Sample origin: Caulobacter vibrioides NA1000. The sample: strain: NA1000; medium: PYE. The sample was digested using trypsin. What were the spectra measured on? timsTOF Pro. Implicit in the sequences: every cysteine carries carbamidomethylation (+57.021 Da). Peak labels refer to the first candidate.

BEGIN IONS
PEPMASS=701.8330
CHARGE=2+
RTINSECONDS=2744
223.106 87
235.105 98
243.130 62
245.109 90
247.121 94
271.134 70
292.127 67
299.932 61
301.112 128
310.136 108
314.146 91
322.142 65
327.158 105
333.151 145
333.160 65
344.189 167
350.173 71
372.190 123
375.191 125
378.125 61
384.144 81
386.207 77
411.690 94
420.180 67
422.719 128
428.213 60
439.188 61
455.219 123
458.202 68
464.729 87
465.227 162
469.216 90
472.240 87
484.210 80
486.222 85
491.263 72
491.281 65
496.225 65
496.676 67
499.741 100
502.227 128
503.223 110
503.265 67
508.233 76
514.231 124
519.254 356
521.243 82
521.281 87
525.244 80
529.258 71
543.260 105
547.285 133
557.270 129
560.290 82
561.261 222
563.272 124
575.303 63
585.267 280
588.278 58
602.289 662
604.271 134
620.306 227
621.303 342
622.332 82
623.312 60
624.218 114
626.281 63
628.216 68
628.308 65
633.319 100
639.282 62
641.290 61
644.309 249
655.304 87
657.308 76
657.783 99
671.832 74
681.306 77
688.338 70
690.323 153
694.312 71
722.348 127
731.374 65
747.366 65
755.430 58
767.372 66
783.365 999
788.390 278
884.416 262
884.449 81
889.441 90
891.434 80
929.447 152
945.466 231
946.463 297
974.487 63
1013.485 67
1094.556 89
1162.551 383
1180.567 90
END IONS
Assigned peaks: 223.106 [y2], 310.136 [y3], 514.231 [y5], 783.365 [y8], 884.416 [y9], 420.180 [b4], 519.254 [b5], 620.306 [b6], 788.390 [b8], 889.441 [b9], 946.463 [b10], 1180.567 [b12], 292.127 [y3-H2O], 496.225 [y5-H2O], 502.227 [b5-NH3], 602.289 [b6-H2O], 929.447 [b10-NH3], 1162.551 [b12-H2O], 491.263 [a5], 372.190 [int. TGNV]
Best match: FTGNVTPATGFSFG 99%
Modified residues: none; Chemical formula: C65H91N15O20; Calculated mass: 1401.6565 Da; Matched intensity: 37%; Cleavages seen: 8 of 13; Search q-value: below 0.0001; Protein's organism: Caulobacter vibrioides; Neutral mass: 1401.651 Da; Order not fixed by the main ion series: F1-N4, P7-A8, F13-G14